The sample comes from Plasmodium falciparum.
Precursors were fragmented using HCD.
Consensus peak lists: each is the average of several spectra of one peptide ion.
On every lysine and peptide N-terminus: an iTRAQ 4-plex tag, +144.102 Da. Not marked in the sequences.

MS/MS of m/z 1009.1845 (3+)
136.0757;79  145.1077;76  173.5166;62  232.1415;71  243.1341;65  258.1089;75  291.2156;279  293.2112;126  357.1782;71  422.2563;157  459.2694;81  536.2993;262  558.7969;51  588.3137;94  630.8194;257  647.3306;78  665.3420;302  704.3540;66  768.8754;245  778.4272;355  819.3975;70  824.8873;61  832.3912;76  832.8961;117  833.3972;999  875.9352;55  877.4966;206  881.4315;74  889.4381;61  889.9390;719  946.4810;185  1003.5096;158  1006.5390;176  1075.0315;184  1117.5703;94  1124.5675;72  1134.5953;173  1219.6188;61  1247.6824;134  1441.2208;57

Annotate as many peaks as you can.
833.3972: b13²⁺, 889.9390: b14²⁺, 778.4272: y5, 665.3420: y4, 291.2156: y1, 536.2993: y3, 630.8194: b10²⁺, 768.8754: b12²⁺, 877.4966: y6, 946.4810: b15²⁺, 1075.0315: b17²⁺, 1006.5390: y7, 1134.5953: y8, 1003.5096: prec-NH3³⁺, 422.2563: y2, 1247.6824: y9, 588.3137: b4, 1117.5703: y8-NH3, 459.2694: b3, 647.3306: y4-H2O, 145.1077: tag ion, 258.1089: internal QE, 881.4315: b14-NH3²⁺, 1124.5675: b18²⁺, 232.1415: b1, 357.1782: internal LNE, 704.3540: b11²⁺, 243.1341: internal EL, 1219.6188: y19²⁺, 824.8873: b13-NH3²⁺, 558.7969: y8-H2O²⁺

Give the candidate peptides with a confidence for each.
1. SLNESVSRQDFEELIQEVIENMK | secure, 99%